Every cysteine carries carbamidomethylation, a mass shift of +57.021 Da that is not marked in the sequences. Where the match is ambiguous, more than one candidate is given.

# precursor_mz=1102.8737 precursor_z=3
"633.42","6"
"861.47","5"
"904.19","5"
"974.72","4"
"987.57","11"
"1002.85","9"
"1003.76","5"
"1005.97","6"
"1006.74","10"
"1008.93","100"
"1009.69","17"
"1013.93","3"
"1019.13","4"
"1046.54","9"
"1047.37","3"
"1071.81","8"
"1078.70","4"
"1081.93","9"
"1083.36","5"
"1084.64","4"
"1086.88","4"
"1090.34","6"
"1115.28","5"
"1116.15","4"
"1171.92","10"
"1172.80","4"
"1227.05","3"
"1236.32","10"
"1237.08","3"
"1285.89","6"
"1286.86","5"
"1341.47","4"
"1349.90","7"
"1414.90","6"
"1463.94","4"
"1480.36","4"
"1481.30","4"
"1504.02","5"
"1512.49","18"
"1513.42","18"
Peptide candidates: {"LGIPVEQVELSMGM(ox)SM(ox)DFQHAIEVGSTNVR": "likely, 70%", "LGIPVEQVELSM(ox)GMSM(ox)DFQHAIEVGSTNVR": "unlikely, 15%", "LGIPVEQVELSM(ox)GM(ox)SMDFQHAIEVGSTNVR": "unlikely, 5%"}
Source protein: Pyridoxal phosphate homeostasis protein (Plpbp, Q9Z2Y8) | Protein positions: 212-241 | Taxon: Mus musculus
Annotated peaks (best match):
y6 633.42
y8 861.47
y9 974.72
y16(2+) 904.19
y18(2+) 1005.97
y19(2+) 1071.81
y20(2+) 1115.28
y21(2+) 1171.92
y22(2+) 1236.32
y23(2+) 1285.89
y24(2+) 1349.90
y26(2+) 1463.94
y27(2+) 1512.49
y27(3+) 1008.93
y28(3+) 1046.54
b10 1078.70
y22-H2O(2+) 1227.05
y27-H2O(3+) or y27-NH3(3+) 1002.85

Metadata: Taxonomy: Mus musculus. Recorded for this sample: run type: fraction series; material: brain; extract: whole proteome, in-gel tryptic digest; fraction: 10. The proteins had been digested by trypsin. Instrument = LTQ Orbitrap; fragmentation = CID. Fragment tolerance: 0.5 m/z.